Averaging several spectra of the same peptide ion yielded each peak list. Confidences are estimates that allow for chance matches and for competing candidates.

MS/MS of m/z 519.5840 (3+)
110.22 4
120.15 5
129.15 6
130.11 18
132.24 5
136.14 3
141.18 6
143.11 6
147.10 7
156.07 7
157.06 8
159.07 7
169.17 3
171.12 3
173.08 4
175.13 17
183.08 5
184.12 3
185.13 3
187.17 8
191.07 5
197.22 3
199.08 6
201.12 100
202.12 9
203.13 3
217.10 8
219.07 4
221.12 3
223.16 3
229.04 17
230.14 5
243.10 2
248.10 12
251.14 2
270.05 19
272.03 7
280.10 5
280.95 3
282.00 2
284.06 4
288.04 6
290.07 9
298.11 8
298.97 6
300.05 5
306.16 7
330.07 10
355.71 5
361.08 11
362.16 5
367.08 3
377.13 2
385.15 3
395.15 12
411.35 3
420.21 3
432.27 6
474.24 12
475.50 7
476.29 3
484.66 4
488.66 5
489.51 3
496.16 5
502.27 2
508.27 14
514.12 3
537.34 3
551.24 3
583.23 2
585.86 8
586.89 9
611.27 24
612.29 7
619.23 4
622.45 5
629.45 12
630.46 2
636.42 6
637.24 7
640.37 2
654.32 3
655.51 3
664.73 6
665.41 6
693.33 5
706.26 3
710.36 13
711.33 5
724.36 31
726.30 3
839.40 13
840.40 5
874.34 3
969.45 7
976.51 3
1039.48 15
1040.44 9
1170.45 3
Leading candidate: DIASMAEEVHIADR
Certainty: secure
Mods: none
Theoretical neutral mass: 1555.7301 Da
Backbone bonds with an ion: 12 of 13
Order not fixed by the main ion series: D1-I2
Annotation:
* 157.06 = y1-H2O
* 175.13 = y1
* 201.12 = a2
* 229.04 = b2
* 290.07 = y2
* 361.08 = y3
* 474.24 = y4
* 484.66 = y8++
* 585.86 = y10++
* 611.27 = y5
* 612.29 = y5 isotope
* 629.45 = y11++
* 664.73 = y12++
* 693.33 = y6-NH3
* 710.36 = y6
* 711.33 = y6 isotope
* 839.40 = y7
* 840.40 = y7 isotope
* 1039.48 = y9
* 1040.44 = y9 isotope
* 1170.45 = y10

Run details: The biological source of the sample is Zea mays. The peptide ions were fragmented by HCD. MS2 resolution: low (0.5 m/z tolerance).